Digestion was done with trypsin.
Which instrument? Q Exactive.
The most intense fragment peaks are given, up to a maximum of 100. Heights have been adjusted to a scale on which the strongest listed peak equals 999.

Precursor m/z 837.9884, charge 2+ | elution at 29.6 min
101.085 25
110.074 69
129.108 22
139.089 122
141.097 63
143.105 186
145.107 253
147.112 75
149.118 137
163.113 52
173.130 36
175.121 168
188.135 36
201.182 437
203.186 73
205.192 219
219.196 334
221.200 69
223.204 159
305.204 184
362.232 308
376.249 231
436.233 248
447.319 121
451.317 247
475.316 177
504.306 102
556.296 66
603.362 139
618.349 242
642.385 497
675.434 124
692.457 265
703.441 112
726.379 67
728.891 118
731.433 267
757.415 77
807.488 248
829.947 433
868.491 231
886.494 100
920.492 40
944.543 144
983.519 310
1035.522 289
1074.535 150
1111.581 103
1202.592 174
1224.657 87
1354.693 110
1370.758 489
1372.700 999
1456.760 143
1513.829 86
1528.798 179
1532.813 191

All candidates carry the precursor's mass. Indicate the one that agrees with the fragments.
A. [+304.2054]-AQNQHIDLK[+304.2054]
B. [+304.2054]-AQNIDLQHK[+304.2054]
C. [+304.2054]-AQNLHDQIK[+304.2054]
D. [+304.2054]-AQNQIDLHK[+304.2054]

C ([+304.2054]-AQNLHDQIK[+304.2054]). Looking at matched b and y ions, we get 7 for A, 7 for B, 13 for C and 5 for D.

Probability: 0.99
Fragment assignments: b6 at 983.52, b4 at 731.43, y3 at 692.46, y4 at 807.49, y1 at 451.32, b3 at 618.35, b1 at 376.25, b5 at 868.49, y5 at 944.54, y3-NH3 at 675.43, a4 at 703.44, b7 at 1111.58, b2 at 504.31, b8 at 1224.66, b7 2+ at 556.30